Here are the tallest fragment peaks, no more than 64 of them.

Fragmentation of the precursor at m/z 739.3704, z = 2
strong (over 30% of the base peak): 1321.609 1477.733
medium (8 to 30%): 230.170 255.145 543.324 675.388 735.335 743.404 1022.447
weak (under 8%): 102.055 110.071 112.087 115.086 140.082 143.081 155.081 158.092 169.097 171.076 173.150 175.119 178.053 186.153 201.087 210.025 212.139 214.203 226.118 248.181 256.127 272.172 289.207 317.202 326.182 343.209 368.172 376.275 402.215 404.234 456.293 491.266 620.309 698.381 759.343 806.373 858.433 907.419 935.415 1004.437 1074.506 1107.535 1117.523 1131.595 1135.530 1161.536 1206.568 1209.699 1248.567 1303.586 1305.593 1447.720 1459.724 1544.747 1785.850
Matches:
1) (+229.16)-SSSEDAESLAPR, 99%
Modified residues: a TMT 6/10/11-plex tag on the N-terminus
Molecular formula: C57[13C]4H101N16[15N]O25
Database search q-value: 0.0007
Residues the ladder does not order: none
Annotation: 175.119 y1, 272.172 y2, 343.209 y3, 456.293 y4, 543.324 y5, 743.404 y7, 858.433 y8, 1074.506 y10, 1161.536 y11, 317.202 b1, 404.234 b2, 491.266 b3, 620.309 b4, 735.335 b5, 806.373 b6, 935.415 b7, 1022.447 b8, 1135.530 b9, 1206.568 b10, 158.092 y1-NH3, 255.145 y2-NH3, 326.182 y3-NH3, 1004.437 b8-H2O, 1117.523 b9-H2O, 289.207 a1, 907.419 a7, 1107.535 a9, 1477.733 precursor, 102.055 imm. E, 112.087 imm. R-NH3, 230.170 whole tag

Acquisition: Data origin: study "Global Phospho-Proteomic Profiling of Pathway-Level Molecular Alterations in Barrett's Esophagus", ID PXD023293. The sample was prepared from Homo sapiens. Recorded for this sample: material: esophageal biopsy; multiplexed: Barrett's esophagus, paired adjacent normal and non-Barrett's control biopsies. Cleavage enzyme: trypsin. Instrument = Q Exactive HF-X. Fragment peaks have been charge-reduced to 1+ wherever their charge could be determined.